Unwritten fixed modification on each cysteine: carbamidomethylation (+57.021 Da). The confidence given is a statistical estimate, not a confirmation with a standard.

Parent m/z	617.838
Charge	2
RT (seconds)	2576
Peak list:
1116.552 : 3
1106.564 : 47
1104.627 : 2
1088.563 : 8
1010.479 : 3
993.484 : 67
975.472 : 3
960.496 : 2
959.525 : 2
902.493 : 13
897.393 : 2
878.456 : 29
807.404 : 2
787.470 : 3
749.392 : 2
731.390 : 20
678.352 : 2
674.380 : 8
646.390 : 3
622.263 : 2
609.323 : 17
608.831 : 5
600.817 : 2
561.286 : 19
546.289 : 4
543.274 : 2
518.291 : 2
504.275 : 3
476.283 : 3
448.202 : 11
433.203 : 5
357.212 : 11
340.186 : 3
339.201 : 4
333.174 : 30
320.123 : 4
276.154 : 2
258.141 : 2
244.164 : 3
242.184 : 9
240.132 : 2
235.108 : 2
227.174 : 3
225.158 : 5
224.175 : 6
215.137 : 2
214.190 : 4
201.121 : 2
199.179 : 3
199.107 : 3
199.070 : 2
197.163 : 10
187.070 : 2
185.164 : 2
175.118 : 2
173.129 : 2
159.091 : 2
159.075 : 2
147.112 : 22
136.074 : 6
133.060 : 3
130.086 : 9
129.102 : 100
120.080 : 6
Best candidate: KLDFGILDGEK
ID confidence: 0.99
Could also be: none found
Bonds covered: 9 of 10; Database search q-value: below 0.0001; Source protein: Ankyrin repeat and LEM domain-containing protein 2 homolog (lem-4, H2KZB2); Residues: 432-442; Taxon: Caenorhabditis elegans; Neutral mass: 1233.661 Da; Order taken from the database: G5-I6
Peak identities:
* 120.080 = immonium F
* 129.102 = y1-H2O
* 130.086 = y1-NH3
* 147.112 = y1
* 159.075 = int. GE-CO
* 187.070 = int. GE
* 199.179 = int. IL-CO
* 214.190 = a2
* 224.175 = b2-H2O
* 225.158 = b2-NH3
* 227.174 = int. IL
* 242.184 = b2
* 258.141 = y2-H2O
* 276.154 = y2
* 320.123 = int. DFG
* 333.174 = y3
* 339.201 = b3-H2O
* 340.186 = b3-NH3
* 357.212 = b3
* 433.203 = int. LDFG
* 448.202 = y4
* 476.283 = a4
* 504.275 = b4
* 543.274 = y5-H2O
* 561.286 = y5
* 608.831 = precursor-H2O²⁺
* 609.323 = precursor-NH3²⁺
* 646.390 = a6
* 674.380 = b6
* 731.390 = y7
* 787.470 = b7
* 878.456 = y8
* 902.493 = b8
* 959.525 = b9
* 975.472 = y9-H2O
* 993.484 = y9
* 1088.563 = b10
* 1106.564 = y10

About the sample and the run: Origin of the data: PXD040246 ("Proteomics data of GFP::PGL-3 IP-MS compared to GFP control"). The sample was sourced from Caenorhabditis elegans. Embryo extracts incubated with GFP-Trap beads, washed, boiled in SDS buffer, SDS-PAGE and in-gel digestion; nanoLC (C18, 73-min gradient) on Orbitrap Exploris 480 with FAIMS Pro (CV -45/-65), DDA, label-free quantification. Enzymatic digestion was performed using trypsin. Note that the data were acquired on Orbitrap Exploris 480 with HCD fragmentation.